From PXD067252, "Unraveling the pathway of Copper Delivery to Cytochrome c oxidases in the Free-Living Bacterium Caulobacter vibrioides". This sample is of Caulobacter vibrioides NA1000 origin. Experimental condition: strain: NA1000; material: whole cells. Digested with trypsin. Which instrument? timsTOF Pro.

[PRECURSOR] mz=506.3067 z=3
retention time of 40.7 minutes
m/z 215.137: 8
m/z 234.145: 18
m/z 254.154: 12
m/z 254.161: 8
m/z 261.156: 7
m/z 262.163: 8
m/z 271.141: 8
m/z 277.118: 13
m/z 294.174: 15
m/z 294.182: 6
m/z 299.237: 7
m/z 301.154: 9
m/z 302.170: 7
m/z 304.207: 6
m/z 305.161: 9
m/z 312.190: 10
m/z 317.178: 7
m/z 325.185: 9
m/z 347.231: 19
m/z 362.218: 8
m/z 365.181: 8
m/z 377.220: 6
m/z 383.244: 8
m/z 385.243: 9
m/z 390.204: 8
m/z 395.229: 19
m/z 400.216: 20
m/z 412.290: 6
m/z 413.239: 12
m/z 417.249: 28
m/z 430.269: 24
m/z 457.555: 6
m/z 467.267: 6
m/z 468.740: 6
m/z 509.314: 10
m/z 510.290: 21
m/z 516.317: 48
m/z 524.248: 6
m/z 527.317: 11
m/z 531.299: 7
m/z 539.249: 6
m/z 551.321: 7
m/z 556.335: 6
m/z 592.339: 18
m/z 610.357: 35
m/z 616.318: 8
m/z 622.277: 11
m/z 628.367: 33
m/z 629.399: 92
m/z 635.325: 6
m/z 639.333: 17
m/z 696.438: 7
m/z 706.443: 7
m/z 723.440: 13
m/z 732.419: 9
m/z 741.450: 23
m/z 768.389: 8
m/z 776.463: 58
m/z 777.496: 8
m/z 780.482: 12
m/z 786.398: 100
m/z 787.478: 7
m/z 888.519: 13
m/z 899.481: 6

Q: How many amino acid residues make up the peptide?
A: The peptide has 14 residues.

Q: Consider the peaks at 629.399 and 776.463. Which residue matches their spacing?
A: The spacing comes out at 147.064. That corresponds to phenylalanine (F), residue mass 147.068.

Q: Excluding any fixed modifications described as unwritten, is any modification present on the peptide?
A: The answer is no.

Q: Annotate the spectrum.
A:
417.25  y4+
516.32  y5+
629.40  y6+
776.46  y7+
317.18  b3+
527.32  b5+
628.37  b6+
741.45  b7+
888.52  b8+
400.22  y4-NH3+
706.44  y13-H2O++
509.31  b5-H2O+
510.29  b5-NH3+
610.36  b6-H2O+
723.44  b7-H2O+
362.22  b7-H2O++
215.14  LT internal
271.14  VNG internal
294.18  TPL-H2O internal
312.19  TPL internal
413.24  TPLT internal

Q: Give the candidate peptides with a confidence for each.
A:
* SKTPLTIFLVNGVK (0.99)

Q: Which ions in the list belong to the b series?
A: b3, b5, b6, b7 and b8.